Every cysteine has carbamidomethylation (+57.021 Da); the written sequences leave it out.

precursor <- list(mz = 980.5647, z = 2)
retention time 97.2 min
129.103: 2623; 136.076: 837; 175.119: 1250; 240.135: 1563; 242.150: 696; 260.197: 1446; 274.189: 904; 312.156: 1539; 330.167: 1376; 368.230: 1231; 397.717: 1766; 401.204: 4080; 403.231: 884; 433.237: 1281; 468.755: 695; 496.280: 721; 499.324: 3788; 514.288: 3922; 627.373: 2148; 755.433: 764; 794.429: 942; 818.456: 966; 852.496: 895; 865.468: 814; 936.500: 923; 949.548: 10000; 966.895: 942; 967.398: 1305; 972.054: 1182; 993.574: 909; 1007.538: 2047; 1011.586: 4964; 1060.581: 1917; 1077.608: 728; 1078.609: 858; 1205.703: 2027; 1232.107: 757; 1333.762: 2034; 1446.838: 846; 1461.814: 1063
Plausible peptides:
* DTLALLQKQPPQQPAAKI (99%)
Modified residues: none | Calculated mass: 1959.1153 Da | Cleavages seen: 12 of 17 | Organism: Homo sapiens | Precursor neutral mass: 1959.115 Da
Interpreted peaks: PAA internal = 240.135; LQ internal = 242.150; y2 = 260.197; b3-H2O = 312.156; b3 = 330.167; PAAK internal = 368.230; b4 = 401.204; b5-H2O = 496.280; y5 = 499.324; b5 = 514.288; b6 = 627.373; b7 = 755.433; y8 = 852.496; y9 = 949.548; precursor-NH3++ = 972.054; b9-H2O = 993.574; b9 = 1011.586; y10-NH3 = 1060.581; y10 = 1077.608; y10 M+1 = 1078.609; b11 = 1205.703; b12 = 1333.762; y13 = 1446.838; b13 = 1461.814

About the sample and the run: Sample source (organism): Homo sapiens. Conditions of this sample: strain: K562; material: cytoplasmic fraction; extract: total protein; method: nanoLC-MS/MS Q Exactive Plus, data-dependent. The experiment used HCD for fragmentation.